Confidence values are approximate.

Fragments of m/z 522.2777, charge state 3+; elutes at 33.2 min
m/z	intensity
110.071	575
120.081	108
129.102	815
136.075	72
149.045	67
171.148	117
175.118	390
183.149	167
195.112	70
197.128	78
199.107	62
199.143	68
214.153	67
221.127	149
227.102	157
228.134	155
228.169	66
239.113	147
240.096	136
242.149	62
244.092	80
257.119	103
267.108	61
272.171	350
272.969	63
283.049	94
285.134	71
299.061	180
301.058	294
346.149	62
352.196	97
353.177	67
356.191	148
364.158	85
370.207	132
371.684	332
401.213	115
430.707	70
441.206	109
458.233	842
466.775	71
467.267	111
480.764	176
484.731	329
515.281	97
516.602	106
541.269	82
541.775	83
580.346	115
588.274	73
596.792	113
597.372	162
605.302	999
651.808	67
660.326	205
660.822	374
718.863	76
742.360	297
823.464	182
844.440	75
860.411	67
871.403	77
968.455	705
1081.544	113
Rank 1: KVQQLPEHFGPER [99%]
Elemental formula: C70H109N21O20
Share of listed intensity explained: 69%
From protein: Sex comb on midleg-like protein 4 (SCML4, Q8N228)
Residues: 114-126
Neutral mass: 1563.811 Da
Stretches of unproven order: P11-E12
Peak labels: 605.302 = y5, 458.233 = y4, 968.455 = y8, 110.071 = immonium H, 175.118 = y1, 660.822 = y11-NH3^2+, 371.684 = y6^2+, 484.731 = y8^2+, 742.360 = y6, 660.326 = y11-H2O^2+, 823.464 = b7, 480.764 = b8^2+, 597.372 = b5, 227.102 = int. PE, 228.134 = int. VQ, 356.191 = int. VQQ, 239.113 = int. EH-CO, 370.207 = int. QQL, 580.346 = b5-NH3, 401.213 = y3, 596.792 = y10-NH3^2+, 1081.544 = y9, 441.206 = y4-NH3, 120.081 = immonium F, 516.602 = prec-NH3^3+, 364.158 = int. PEH, 541.775 = y9^2+ iso1, 541.269 = y9^2+, 871.403 = y7, 718.863 = y12^2+, 588.274 = y5-NH3, 285.134 = int. HF, 214.153 = int. QL-CO, 228.169 = b2, 346.149 = int. PEH-H2O, 199.107 = int. PE-CO, 242.149 = int. QL, 267.108 = int. EH

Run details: Sample species: Homo sapiens. Proteins were digested with trypsin. The method of fragmentation was HCD.